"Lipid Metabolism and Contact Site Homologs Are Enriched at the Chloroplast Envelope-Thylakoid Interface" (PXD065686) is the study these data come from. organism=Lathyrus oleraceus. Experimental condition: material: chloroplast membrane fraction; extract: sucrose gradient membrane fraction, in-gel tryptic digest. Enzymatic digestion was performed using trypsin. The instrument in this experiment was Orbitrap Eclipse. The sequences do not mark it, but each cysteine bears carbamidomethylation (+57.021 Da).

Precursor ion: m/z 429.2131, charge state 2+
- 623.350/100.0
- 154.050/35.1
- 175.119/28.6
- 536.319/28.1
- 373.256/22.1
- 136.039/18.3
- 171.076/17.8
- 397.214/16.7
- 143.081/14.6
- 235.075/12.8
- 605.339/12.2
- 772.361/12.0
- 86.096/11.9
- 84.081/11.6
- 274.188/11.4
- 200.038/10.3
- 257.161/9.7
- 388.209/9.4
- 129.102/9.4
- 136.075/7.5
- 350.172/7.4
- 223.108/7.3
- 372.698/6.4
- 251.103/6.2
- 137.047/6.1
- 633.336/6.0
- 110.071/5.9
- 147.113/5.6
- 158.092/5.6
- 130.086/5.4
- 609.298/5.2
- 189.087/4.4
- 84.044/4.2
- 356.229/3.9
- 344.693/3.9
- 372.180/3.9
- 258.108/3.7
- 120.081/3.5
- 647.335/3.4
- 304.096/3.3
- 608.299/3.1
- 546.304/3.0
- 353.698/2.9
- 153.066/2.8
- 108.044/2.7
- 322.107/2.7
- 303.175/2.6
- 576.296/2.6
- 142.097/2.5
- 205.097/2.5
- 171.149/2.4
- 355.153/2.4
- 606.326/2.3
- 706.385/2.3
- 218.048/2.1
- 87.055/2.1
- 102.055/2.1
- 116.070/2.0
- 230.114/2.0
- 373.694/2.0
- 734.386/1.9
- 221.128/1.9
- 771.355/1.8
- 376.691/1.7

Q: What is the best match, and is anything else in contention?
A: SM[Oxidation]SYVVR [high]

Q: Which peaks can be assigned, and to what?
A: 136.08 (imm. Y), 158.09 (y(1)-17), 171.08 (b(2)-64), 175.12 (y(1)), 223.11 (int. SY-28), 235.08 (b(2)), 251.10 (int. SY), 257.16 (y(2)-17), 258.11 (b(3)-64), 274.19 (y(2)), 303.18 (y(5)-18^2+), 304.10 (b(3)-18), 322.11 (b(3)), 350.17 (int. SYV), 356.23 (y(3)-17), 373.26 (y(3)), 376.69 (y(6)-18^2+), 397.21 (p-64^2+), 536.32 (y(4)), 605.34 (y(5)-18), 606.33 (y(5)-17), 623.35 (y(5)), 706.39 (y(6)-64)

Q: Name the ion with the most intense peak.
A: You are looking at y(5) at m/z 623.350, which corresponds to the last 5 residues (SYVVR), charge 1+.

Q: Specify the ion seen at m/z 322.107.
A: The ion b(3) gives the peak at m/z 322.107; it corresponds to the first 3 residues (SMS), charge 1+.

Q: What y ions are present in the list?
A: y1, y2, y3, y4 and y5.

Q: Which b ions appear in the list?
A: b2 and b3.